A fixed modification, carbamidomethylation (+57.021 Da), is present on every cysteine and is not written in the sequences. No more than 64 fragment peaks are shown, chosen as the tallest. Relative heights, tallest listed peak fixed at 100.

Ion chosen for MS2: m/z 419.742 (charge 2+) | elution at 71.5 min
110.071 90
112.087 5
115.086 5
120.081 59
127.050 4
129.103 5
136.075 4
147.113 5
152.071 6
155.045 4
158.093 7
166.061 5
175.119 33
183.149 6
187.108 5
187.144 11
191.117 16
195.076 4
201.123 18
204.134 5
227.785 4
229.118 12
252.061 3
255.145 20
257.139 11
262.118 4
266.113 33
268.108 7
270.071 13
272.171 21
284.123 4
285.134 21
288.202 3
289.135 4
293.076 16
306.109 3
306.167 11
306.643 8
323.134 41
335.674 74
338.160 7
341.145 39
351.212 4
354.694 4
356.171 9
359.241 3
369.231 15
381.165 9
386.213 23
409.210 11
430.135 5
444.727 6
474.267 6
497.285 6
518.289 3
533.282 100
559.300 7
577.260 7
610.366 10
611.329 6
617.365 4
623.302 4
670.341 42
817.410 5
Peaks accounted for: 175.119 y1 +R, 272.171 y2 +P, 369.231 y3 +P, 497.285 y4 +Q, 610.366 y5 +L, 229.118 b2 +DL, 158.093 y1-NH3, 255.145 y2-NH3, 351.212 y3-H2O, 201.123 a2, 112.087 immonium R-NH3
Hits:
  DLLQPPR 0.95
Modifications: none; Chemical formula: C37H63N11O11; Intensity explained: 16%; Backbone bonds with an ion: 5 of 6; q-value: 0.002; From protein: Protein O-glucosyltransferase 3 (Poglut3, G5E897); Precursor neutral mass: 837.469 Da; Stretches of unproven order: D1-L2

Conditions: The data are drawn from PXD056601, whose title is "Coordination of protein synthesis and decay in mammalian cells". The biological material was derived from Mus musculus. Cleaved with trypsin. For these measurements the instrument was Orbitrap Exploris 480 and fragmentation was done by HCD.